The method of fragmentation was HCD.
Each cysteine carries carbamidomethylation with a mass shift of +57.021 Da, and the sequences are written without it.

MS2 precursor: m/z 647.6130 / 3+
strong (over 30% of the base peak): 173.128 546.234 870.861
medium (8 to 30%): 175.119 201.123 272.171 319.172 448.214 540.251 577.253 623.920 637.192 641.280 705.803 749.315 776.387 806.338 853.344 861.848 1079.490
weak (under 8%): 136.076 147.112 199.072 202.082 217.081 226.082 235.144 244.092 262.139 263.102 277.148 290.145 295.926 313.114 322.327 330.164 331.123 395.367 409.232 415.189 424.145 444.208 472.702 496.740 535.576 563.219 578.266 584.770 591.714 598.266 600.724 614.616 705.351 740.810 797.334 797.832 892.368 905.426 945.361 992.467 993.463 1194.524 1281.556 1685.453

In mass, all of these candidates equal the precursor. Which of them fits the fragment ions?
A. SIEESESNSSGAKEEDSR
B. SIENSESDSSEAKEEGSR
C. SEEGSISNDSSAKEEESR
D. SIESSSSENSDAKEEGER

Answer: B, SIENSESDSSEAKEEGSR. How many b and y ions match? 6 for A, 21 for B, 2 for C and 5 for D.

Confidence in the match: high
Fragment ions: y1+ 175.119; y3+ 319.172; y4+ 448.214; y5+ 577.253; y6+ 705.351; y7+ 776.387; y8+ 905.426; y9+ 992.467; y9++ 496.740; y10+ 1079.490; y10++ 540.251; y11+ 1194.524; y12+ 1281.556; y12++ 641.280; y13++ 705.803; y14++ 749.315; y15++ 806.338; y16++ 870.861; b2+ 201.123; b3+ 330.164; b4+ 444.208; y14-NH3++ 740.810; y15-H2O++ 797.334; y15-NH3++ 797.832; y16-H2O++ 861.848; a2+ 173.128; internal-SE-H2O 199.072; internal-NS 202.082; internal-SE 217.081; internal-EN-H2O 226.082; internal-EN 244.092; internal-ENS-H2O 313.114; internal-ENS 331.123